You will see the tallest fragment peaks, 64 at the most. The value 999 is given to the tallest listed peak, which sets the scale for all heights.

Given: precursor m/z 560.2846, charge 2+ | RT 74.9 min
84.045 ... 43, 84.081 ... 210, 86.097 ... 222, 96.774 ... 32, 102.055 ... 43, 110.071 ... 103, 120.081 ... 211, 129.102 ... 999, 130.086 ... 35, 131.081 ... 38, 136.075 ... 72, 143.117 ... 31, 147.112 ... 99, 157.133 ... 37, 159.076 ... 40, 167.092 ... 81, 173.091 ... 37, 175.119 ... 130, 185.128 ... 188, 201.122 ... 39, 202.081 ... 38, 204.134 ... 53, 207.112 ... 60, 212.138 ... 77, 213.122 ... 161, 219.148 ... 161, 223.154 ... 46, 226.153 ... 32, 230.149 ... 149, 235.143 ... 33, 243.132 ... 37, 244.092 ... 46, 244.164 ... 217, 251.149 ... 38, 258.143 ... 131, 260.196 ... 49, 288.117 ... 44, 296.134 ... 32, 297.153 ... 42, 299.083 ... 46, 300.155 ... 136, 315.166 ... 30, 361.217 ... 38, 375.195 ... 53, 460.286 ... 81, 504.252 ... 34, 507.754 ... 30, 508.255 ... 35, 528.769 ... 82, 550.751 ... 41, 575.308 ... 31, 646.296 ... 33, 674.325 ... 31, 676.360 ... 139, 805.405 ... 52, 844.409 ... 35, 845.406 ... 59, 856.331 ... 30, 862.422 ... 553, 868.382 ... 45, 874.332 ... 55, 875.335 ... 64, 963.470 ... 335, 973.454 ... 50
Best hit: [+57.0215]-VTGETDVSVR
How sure: likely, 70%
Peak identities: {"175.119": "y1", "361.217": "y3", "460.286": "y4", "575.308": "y5", "676.360": "y6", "805.405": "y7", "862.422": "y8", "963.470": "y9", "258.143": "b2", "315.166": "b3", "844.409": "y8-H2O", "845.406": "y8-NH3", "297.153": "b3-H2O", "129.102": "a1", "230.149": "a2", "131.081": "internal-TG-CO", "159.076": "internal-TG", "288.117": "internal-TGE", "84.045": "imm E-H2O", "102.055": "imm E"}

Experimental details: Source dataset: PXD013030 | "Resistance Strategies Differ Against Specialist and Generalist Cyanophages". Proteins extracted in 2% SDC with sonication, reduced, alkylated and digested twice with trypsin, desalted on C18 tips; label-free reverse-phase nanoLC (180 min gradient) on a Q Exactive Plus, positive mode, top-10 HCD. Sample details: organism: Synechococcus; treatment: cyanophage infection. The sample was digested using trypsin. The fragments were produced by HCD.